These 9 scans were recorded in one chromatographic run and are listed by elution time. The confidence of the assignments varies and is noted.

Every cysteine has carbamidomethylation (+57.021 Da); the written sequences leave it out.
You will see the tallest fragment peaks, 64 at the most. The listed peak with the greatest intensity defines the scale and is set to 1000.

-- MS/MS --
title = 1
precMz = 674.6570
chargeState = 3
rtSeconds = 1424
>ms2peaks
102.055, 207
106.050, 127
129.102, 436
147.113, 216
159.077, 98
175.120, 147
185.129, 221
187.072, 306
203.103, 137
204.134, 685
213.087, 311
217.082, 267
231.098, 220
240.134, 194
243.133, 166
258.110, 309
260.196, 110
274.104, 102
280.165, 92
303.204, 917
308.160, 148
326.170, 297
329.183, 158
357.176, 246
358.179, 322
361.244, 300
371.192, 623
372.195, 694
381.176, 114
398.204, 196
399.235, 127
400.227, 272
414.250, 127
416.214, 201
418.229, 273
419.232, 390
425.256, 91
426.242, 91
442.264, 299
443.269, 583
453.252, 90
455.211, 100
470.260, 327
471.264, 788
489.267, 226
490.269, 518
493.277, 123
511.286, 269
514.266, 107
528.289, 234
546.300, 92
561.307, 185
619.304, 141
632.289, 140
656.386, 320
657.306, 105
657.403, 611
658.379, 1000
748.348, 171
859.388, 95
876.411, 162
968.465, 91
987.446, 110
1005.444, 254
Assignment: EKDTATLN(deam)CQSSGSKPAAR (very low, 35%) or none of these (medium, 65%)
Peak assignments:
175.120	y(1)+
414.250	y(4)+
632.289	y(12)++
240.134	b(2)-H2O+
371.192	b(7)-H2O++
102.055	a(1)+

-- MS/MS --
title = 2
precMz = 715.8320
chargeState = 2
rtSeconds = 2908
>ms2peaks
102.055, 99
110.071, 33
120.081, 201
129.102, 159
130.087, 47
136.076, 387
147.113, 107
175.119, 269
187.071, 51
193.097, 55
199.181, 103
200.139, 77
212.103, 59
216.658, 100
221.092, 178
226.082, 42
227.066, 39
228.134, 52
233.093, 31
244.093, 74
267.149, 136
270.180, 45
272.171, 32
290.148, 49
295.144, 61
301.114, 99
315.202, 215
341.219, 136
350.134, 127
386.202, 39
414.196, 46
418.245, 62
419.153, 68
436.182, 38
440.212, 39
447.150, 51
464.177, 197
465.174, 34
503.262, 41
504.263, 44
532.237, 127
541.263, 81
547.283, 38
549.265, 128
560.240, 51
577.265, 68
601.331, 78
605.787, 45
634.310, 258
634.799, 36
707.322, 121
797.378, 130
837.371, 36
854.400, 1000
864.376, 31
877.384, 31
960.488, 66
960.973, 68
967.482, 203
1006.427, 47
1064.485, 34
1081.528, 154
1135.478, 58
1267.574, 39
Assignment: YGENIGYSEKDR (high, 99%)
Chemical formula: C61H91N17O23
Calculated monoisotopic mass: 1429.6474 Da
Source protein: Sodium/potassium-transporting ATPase subunit beta-1 (ATP1B1, P05026)
Residues: 279-290
Peak assignments:
175.119	y(1)+
290.148	y(2)+
418.245	y(3)+
547.283	y(4)+
634.310	y(5)+
797.378	y(6)+
854.400	y(7)+
967.482	y(8)+
1081.528	y(9)+
541.263	y(9)++
605.787	y(10)++
221.092	b(2)+
350.134	b(3)+
464.177	b(4)+
577.265	b(5)+
837.371	y(7)-NH3+
447.150	b(4)-NH3+
560.240	b(5)-NH3+
193.097	a(2)+
436.182	a(4)+
549.265	a(5)+
707.322	precursor-NH3++
187.071	int(GE)
200.139	int(NI-CO)
226.082	int(EN-H2O)
228.134	int(NI)
244.093	int(EN)
301.114	int(GEN)
414.196	int(GENI)
102.055	Imm-E
136.076	Imm-Y

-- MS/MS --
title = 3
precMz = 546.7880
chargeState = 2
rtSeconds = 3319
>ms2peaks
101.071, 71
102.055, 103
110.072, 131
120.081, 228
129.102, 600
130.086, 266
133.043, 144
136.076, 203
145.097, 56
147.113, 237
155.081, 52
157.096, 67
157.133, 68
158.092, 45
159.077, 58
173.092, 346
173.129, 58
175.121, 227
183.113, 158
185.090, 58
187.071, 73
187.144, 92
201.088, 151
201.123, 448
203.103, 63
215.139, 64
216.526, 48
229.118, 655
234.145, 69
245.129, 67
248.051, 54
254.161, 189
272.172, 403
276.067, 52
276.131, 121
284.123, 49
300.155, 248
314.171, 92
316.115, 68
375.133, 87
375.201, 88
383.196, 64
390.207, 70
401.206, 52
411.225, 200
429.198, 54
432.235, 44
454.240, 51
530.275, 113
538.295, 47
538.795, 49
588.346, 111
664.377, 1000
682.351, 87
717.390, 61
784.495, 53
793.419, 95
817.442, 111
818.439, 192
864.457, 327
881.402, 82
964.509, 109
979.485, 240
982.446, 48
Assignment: LDAEPRPPPT (high, 99%)
Chemical formula: C48H77N13O16
Calculated monoisotopic mass: 1091.5611 Da
Source protein: Phenylalanine--tRNA ligase alpha subunit (FARSA, Q9Y285)
Residues: 495-504
Peak assignments:
314.171	y(3)+
411.225	y(4)+
664.377	y(6)+
793.419	y(7)+
864.457	y(8)+
979.485	y(9)+
229.118	b(2)+
300.155	b(3)+
429.198	b(4)+
682.351	b(6)+
390.207	b(7)++
102.055	y(1)-H2O+
201.123	a(2)+
401.206	a(4)+
316.115	int(DAE)
454.240	int(AEPR)

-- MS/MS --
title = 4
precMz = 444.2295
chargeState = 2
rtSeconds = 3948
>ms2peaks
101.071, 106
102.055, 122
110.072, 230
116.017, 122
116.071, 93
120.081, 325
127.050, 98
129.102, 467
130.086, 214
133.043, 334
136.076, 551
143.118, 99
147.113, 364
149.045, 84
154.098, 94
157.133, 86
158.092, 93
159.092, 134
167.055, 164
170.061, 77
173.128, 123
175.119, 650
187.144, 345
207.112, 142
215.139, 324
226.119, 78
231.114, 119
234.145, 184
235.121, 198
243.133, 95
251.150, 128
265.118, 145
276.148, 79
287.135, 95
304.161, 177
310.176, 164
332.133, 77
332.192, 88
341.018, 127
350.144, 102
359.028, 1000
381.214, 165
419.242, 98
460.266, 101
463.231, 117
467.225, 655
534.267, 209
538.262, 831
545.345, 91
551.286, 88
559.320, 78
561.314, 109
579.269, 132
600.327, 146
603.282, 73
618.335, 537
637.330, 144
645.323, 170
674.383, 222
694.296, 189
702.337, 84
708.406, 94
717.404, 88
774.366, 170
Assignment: IETYFSK (medium, 70%) or none of these (very low, 30%)
Peak assignments:
147.113	y(1)+
234.145	y(2)+
381.214	y(3)+
645.323	y(5)+
774.366	y(6)+
243.133	b(2)+
129.102	y(1)-H2O+
130.086	y(1)-NH3+
215.139	a(2)+
102.055	Imm-E
120.081	Imm-F
136.076	Imm-Y

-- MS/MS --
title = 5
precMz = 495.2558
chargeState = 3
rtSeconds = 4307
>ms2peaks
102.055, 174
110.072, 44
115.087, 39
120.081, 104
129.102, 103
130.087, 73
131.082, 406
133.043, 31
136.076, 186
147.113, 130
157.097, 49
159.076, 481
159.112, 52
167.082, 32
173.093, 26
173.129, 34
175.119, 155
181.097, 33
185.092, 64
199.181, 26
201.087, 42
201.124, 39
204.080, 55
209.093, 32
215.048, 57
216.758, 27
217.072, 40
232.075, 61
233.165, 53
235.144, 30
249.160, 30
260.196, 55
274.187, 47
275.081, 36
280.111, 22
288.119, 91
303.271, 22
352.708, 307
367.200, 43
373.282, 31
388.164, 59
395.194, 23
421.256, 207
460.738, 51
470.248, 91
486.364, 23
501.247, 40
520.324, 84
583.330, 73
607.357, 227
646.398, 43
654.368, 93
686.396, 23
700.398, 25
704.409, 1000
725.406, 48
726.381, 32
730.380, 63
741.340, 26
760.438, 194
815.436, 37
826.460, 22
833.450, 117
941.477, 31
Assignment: PSSLSADTAALSHAR (fairly high, 90%)
Chemical formula: C61H102N20O23
Calculated monoisotopic mass: 1482.7427 Da
Source protein: Microtubule-associated serine/threonine-protein kinase 3 (MAST3, O60307)
Residues: 828-842
Peak assignments:
175.119	y(1)+
470.248	y(4)+
583.330	y(5)+
654.368	y(6)+
725.406	y(7)+
826.460	y(8)+
941.477	y(9)+
185.092	b(2)+
167.082	b(2)-H2O+
367.200	b(4)-H2O+
741.340	b(8)-H2O+
157.097	a(2)+
110.072	Imm-H

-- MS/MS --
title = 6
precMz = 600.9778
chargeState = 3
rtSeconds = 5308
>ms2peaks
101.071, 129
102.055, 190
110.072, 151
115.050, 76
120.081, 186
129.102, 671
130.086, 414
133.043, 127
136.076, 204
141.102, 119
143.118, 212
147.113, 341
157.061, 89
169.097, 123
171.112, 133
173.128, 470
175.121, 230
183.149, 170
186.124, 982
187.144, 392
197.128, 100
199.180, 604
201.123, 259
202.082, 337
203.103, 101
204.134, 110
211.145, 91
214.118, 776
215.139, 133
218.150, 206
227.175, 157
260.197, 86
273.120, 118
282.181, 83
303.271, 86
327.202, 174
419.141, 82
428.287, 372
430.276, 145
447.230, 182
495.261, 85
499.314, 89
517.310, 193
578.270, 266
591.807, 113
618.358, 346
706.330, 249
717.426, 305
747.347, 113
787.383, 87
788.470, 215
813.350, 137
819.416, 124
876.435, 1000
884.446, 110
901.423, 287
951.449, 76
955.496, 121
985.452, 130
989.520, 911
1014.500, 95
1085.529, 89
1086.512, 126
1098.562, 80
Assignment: KTVSSEDVAEMHNILK (low, 60%) or none of these (low, 40%)
Peak assignments:
147.113	y(1)+
260.197	y(2)+
187.144	y(3)++
955.496	y(8)+
747.347	b(7)+
129.102	y(1)-H2O+
130.086	y(1)-NH3+
102.055	Imm-E
110.072	Imm-H

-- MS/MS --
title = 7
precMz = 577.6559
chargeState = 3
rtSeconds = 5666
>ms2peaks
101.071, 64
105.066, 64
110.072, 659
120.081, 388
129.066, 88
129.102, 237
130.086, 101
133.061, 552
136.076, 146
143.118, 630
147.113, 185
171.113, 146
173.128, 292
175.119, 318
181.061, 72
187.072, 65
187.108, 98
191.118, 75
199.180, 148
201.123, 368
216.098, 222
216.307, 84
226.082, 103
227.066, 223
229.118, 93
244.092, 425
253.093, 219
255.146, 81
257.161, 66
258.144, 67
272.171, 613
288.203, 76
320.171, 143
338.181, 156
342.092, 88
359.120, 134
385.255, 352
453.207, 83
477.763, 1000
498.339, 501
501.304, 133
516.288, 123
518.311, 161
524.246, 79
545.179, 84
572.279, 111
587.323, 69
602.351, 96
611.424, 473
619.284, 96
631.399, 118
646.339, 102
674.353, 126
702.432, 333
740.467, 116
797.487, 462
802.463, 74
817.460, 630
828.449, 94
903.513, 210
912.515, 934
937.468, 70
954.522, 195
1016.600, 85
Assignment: GISQTN(deam)LITTVTPEKK (medium, 80%) or GISQ(deam)TNLITTVTPEKK (very low, 5%) or none of these (very low, 15%)
Source protein: Band 4.1-like protein 3 (EPB41L3, Q9Y2J2)
Residues: 458-473
Peak assignments (best match):
147.113	y(1)+
501.304	y(4)+
602.351	y(5)+
802.463	y(7)+
903.513	y(8)+
1016.600	y(9)+
171.113	b(2)+
258.144	b(3)+
828.449	b(8)+
129.102	y(1)-H2O+
130.086	y(1)-NH3+
143.118	a(2)+
101.071	Imm-Q

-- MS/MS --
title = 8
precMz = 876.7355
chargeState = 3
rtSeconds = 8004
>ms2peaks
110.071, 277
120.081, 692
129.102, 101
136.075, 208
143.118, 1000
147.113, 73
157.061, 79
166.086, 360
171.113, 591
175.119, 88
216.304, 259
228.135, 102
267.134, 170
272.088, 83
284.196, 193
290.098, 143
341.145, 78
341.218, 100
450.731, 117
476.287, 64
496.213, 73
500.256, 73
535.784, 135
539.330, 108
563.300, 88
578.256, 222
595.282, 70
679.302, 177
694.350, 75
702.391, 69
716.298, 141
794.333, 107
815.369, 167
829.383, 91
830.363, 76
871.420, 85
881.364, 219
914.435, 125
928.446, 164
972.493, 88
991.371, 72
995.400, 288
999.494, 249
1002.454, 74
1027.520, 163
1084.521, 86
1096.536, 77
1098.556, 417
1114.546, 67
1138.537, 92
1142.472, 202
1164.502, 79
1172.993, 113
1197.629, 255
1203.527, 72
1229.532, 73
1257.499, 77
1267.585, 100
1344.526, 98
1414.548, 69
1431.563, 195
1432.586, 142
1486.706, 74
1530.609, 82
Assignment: GILGYTEHQVVSSDFNSDTHSSTF (high, 99%)
Chemical formula: C114H166N30O42
Calculated monoisotopic mass: 2627.1776 Da
Source protein: Glyceraldehyde-3-phosphate dehydrogenase (GAPDH, P04406)
Residues: 272-295
Peak assignments:
166.086	y(1)+
267.134	y(2)+
578.256	y(5)+
679.302	y(6)+
794.333	y(7)+
881.364	y(8)+
995.400	y(9)+
1142.472	y(10)+
1257.499	y(11)+
1344.526	y(12)+
1431.563	y(13)+
716.298	y(13)++
1530.609	y(14)+
815.369	y(15)++
1172.993	y(21)++
1229.532	y(22)++
171.113	b(2)+
284.196	b(3)+
341.218	b(4)+
871.420	b(8)+
999.494	b(9)+
500.256	b(9)++
1098.556	b(10)+
1197.629	b(11)+
1486.706	b(14)+
1414.548	y(13)-NH3+
1164.502	y(21)-NH3++
143.118	a(2)+
228.135	int(QV)
272.088	int(SSD-H2O)
290.098	int(SSD)
496.213	int(TEHQ)
110.071	Imm-H
120.081	Imm-F
136.075	Imm-Y

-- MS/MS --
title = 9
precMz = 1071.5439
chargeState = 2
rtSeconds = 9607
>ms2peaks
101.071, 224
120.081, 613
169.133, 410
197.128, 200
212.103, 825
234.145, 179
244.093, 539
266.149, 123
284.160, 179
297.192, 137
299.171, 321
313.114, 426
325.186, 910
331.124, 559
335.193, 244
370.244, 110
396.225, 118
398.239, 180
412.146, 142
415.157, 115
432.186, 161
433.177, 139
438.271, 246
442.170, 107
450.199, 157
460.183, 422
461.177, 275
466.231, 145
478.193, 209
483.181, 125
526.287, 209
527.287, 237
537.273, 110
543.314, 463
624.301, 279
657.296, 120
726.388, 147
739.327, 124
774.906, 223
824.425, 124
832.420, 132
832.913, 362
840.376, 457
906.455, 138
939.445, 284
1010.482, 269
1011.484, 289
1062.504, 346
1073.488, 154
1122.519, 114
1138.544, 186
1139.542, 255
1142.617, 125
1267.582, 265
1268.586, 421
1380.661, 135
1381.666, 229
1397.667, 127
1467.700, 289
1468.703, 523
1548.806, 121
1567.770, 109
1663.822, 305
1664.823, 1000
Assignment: ALNVEPDGTGLTCSLAPNIIS (low, 60%) or none of these (low, 40%)
Peak assignments:
543.314	y(5)+
299.171	b(3)+
398.239	b(4)+
527.287	b(5)+
526.287	y(5)-NH3+
370.244	a(4)+

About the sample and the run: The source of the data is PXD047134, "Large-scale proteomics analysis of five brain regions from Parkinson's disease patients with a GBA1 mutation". The sample was taken from Homo sapiens. Non-targeted proteomics of post-mortem brain tissue from Parkinson's disease patients with a GBA1 mutation, idiopathic Parkinson's disease patients and matched controls. The study asks how protein levels and pathways differ between these groups across five brain regions. Sample conditions: material: brain tissue; clinical group: idiopathic Parkinson's disease. Protease for the digest: trypsin. Spectra were recorded on Q Exactive HF using HCD fragmentation.